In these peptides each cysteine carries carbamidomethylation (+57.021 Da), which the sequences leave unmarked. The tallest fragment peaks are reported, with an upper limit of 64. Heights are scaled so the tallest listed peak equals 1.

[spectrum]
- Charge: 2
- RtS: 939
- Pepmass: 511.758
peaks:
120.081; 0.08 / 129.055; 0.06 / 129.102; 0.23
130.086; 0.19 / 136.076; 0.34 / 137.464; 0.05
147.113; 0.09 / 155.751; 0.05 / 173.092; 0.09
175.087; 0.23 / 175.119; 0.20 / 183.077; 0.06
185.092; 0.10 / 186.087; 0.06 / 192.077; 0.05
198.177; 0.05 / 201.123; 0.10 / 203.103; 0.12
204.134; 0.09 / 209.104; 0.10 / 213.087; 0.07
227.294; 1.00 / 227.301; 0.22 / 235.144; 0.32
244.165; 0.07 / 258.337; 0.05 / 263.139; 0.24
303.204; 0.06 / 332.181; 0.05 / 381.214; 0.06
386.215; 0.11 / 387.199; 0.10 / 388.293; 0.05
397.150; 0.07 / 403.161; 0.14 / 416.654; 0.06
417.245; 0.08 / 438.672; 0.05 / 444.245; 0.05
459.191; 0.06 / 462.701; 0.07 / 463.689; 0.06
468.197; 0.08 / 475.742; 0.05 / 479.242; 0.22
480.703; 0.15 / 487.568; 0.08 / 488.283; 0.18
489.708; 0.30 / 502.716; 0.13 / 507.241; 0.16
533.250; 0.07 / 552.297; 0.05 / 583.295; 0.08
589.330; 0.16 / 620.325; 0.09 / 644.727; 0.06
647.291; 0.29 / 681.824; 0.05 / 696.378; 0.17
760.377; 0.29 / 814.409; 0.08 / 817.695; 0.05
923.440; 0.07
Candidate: VYINM[Oxidation]PGRG [99%]
Modifications: oxidation on M5
Explained intensity: 24%
Source protein: Hematopoietic cell signal transducer (HCST, Q9UBK5)
Residues: 85-93
Species: Homo sapiens
Observed mass: 1021.501 Da
What each peak is:
ion	m/z
Imm-Y	136.076
a2	235.144
b2	263.139
y4	386.215
y5	533.250
y6-64	583.295
y6	647.291
y7-64	696.378
y7	760.377
y8	923.440

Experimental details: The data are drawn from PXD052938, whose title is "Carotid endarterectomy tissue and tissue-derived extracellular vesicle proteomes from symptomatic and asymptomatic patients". Species sampled: Homo sapiens. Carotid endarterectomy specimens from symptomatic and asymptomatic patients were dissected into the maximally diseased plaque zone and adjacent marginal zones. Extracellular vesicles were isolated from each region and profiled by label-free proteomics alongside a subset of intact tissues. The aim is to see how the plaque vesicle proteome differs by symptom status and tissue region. Proteins were subjected to digestion with trypsin. For these measurements the instrument was Orbitrap Exploris 480 and fragmentation was done by HCD.